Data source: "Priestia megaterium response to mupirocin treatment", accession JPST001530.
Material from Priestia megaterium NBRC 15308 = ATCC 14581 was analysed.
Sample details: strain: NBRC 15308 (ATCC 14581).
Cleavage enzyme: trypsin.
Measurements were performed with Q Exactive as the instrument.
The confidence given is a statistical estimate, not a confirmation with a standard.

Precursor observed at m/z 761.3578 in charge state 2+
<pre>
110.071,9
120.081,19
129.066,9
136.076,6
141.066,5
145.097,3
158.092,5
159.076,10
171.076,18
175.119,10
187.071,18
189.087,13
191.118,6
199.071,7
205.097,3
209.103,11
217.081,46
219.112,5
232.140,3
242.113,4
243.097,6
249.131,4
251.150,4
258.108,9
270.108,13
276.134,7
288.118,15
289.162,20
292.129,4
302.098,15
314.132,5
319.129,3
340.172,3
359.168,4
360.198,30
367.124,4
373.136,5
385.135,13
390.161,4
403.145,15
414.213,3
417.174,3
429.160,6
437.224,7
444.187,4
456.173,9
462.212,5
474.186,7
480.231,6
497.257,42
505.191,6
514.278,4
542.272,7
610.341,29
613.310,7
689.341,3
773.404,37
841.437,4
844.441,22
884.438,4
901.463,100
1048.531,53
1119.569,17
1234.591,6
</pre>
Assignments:
* 175.119 = y1
* 232.140 = y2
* 289.162 = y3
* 360.198 = y4
* 497.257 = y5
* 610.341 = y6
* 773.404 = y7
* 844.441 = y8
* 901.463 = y9
* 1048.531 = y10
* 1119.569 = y11
* 1234.591 = y12
* 217.081 = b2
* 288.118 = b3
* 403.145 = b4
* 474.186 = b5
* 158.092 = y1-NH3
* 480.231 = y5-NH3
* 414.213 = y8-NH3^2
* 884.438 = y9-NH3
* 199.071 = b2-H2O
* 270.108 = b3-H2O
* 385.135 = b4-H2O
* 456.173 = b5-H2O
* 189.087 = a2
* 129.066 = int(GA)
* 159.076 = int(DA-CO)
* 187.071 = int(DA)
* 191.118 = int(AF-CO)
* 205.097 = int(FG)
* 209.103 = int(HA)
* 219.112 = int(AF)
* 251.150 = int(LH)
* 258.108 = int(ADA)
* 276.134 = int(AFG)
* 292.129 = int(GAY)
* 302.098 = int(DAD)
* 373.136 = int(DADA)
* 110.071 = Imm-H
* 120.081 = Imm-F
* 136.076 = Imm-Y
Candidate peptides:
#1 TDADAFGAYLHAGGR: very high, 99%
Mass error: +0.2 ppm
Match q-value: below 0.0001
Protein match: Elongation factor Ts (tsf, A0A0B6AK42)
Protein positions: 147-161
Species: Priestia megaterium
Observed mass: 1520.701 Da